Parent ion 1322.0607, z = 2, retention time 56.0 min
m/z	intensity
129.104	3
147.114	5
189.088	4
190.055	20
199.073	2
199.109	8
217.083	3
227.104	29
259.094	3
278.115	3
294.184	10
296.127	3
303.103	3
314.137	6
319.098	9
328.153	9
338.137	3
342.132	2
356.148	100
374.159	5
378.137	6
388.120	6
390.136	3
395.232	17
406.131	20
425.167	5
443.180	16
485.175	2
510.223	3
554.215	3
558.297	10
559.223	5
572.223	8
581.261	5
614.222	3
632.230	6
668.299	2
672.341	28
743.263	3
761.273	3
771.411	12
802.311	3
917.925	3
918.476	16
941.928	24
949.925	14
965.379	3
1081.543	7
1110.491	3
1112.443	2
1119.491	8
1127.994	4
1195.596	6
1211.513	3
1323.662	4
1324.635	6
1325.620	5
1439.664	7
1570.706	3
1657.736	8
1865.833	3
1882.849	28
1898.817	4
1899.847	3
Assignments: 147.114 = y(1); 294.184 = y(2); 395.232 = y(3); 558.297 = y(4); 672.341 = y(5); 771.411 = y(6); 918.476 = y(7); 1081.543 = y(8); 1195.596 = y(9); 1324.635 = y(10); 1439.664 = y(11); 1570.706 = y(12); 1657.736 = y(13); 1882.849 = y(16); 941.928 = y(16)^2; 1119.491 = y(19)^2; 190.055 = b(1); 319.098 = b(2); 406.131 = b(3); 632.230 = b(5); 761.273 = b(6); 129.104 = y(1)-18; 1865.833 = y(16)-17; 1110.491 = y(19)-18^2; 342.132 = b(3)-64; 388.120 = b(3)-18; 485.175 = b(4)-18; 614.222 = b(5)-18; 743.263 = b(6)-18; 378.137 = a(3); 189.088 = ES-28 internal; 199.073 = ES-18 internal; 199.109 = PE-28 internal; 217.083 = ES internal; 227.104 = PE internal; 259.094 = EE internal; 278.115 = NY internal; 296.127 = ESP-18 internal; 314.137 = ESP internal; 338.137 = PEE-18 internal; 356.148 = PEE internal; 443.180 = ESPE internal; 510.223 = PEEPG internal; 559.223 = PGASMD internal; 581.261 = PEEPGA internal
Peptide call: [+42.0106]-M[+15.9949]ESPEEPGASMDENYFVNYTFK
ID confidence: secure
Mods: acetylation on the N-terminus and oxidation on M1 | Elemental formula: C116H163N25O42S2 | Monoisotopic mass: 2642.0829 Da | Matched intensity: 85% | Bonds covered: 18 of 21 | Protein match: Kelch repeat and BTB domain-containing protein 4 (KBTBD4, Q9NVX7) | Location: 17-38 | Measured neutral mass: 2642.107 Da

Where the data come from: The sample under study is from Homo sapiens. These are HCD spectra.